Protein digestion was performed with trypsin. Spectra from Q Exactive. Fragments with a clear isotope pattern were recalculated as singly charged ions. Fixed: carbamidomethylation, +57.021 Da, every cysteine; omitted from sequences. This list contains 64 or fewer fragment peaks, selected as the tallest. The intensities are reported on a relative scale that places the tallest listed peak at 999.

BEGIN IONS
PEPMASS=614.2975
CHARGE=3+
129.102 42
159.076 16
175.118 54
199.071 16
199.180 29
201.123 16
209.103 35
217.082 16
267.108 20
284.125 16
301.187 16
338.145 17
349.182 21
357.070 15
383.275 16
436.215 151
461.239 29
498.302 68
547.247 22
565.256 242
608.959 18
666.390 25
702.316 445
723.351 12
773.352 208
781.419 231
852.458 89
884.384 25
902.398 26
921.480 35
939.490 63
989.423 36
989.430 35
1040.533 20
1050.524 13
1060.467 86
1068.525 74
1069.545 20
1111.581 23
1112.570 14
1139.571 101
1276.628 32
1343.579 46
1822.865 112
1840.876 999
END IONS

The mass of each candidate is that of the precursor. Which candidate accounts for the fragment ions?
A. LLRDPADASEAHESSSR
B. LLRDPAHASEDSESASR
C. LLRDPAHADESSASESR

The answer is A.

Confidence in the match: 0.99
Fragment annotation:
| m/z | ion |
|---|---|
| 159.076 | internal AS |
| 175.118 | y1 |
| 199.071 | internal SE-H2O |
| 199.180 | a2 |
| 209.103 | internal AH |
| 217.082 | internal SE |
| 267.108 | internal HE |
| 284.125 | internal DPA |
| 338.145 | internal EAH |
| 349.182 | y3 |
| 383.275 | b3 |
| 436.215 | y4 |
| 461.239 | b9-H2O²⁺ |
| 498.302 | b4 |
| 547.247 | y5-H2O |
| 565.256 | y5 |
| 666.390 | b6 |
| 702.316 | y6 |
| 773.352 | y7 |
| 781.419 | b7 |
| 852.458 | b8 |
| 884.384 | y8-H2O |
| 902.398 | y8 |
| 921.480 | b9-H2O |
| 939.490 | b9 |
| 989.430 | y9 |
| 1040.533 | a10 |
| 1050.524 | b10-H2O |
| 1060.467 | y10 |
| 1068.525 | b10 |
| 1139.571 | b11 |
| 1276.628 | b12 |
| 1343.579 | y13 |
| 1840.876 | precursor |